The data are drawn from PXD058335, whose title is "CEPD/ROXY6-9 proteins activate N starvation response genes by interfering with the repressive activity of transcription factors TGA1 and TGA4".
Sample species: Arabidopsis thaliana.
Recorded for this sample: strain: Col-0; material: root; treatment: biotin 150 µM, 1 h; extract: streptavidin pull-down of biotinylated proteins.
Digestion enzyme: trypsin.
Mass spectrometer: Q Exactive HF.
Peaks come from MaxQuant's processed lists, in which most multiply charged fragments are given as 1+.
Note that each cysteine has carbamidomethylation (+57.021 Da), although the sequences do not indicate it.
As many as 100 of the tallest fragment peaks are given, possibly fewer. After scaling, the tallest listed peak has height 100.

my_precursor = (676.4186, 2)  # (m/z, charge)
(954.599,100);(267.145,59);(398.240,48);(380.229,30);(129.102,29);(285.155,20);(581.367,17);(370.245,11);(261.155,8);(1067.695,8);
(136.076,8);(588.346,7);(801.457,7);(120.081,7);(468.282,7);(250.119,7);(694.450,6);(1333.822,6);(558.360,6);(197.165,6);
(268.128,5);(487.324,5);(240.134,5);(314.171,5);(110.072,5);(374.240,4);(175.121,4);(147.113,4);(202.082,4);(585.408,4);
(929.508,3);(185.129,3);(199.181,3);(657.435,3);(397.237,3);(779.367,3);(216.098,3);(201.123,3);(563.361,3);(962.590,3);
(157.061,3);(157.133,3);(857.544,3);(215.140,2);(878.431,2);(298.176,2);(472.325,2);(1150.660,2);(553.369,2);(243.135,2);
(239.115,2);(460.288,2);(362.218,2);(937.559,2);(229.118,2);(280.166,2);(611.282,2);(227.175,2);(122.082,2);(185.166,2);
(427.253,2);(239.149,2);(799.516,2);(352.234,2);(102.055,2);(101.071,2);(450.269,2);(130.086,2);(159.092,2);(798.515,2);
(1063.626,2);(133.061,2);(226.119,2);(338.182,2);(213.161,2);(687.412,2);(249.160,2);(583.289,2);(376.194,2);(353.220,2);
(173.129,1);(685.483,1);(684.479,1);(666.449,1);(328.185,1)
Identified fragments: {"y1": 147.11, "y2": 261.16, "y3": 374.24, "y4": 487.32, "y5": 558.36, "y6": 657.44, "y8": 857.54, "y9": 954.60, "y10": 1067.70, "b1": 157.06, "b2": 285.16, "b3": 398.24, "y1-H2O": 129.10, "y1-NH3": 130.09, "b2-H2O": 267.15, "b2-NH3": 268.13, "b3-H2O": 380.23, "a3": 370.25, "int(AL-CO)": 157.13, "int(SI-CO)": 173.13, "int(AL)": 185.13, "int(IV-CO)": 185.17, "int(LI-CO)": 199.18, "int(SI)": 201.12, "int(IV)": 213.16, "int(LI)": 227.18, "int(IPS-H2O)": 280.17, "int(IPS)": 298.18, "int(PSIVA)": 468.28, "int(PSIVAL)": 581.37, "immonium Q": 101.07}
Match: [Formyl]-QKIPSIVALINK
Est. probability: 90%
PTMs: formylation on the N-terminus
Elemental formula: C62H110N16O17
Monoisotopic mass: 1350.8235 Da
Bonds covered: 10 of 11
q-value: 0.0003
Organism: Arabidopsis thaliana
Precursor neutral mass: 1350.823 Da
Order not shown by the fragments: S5-I6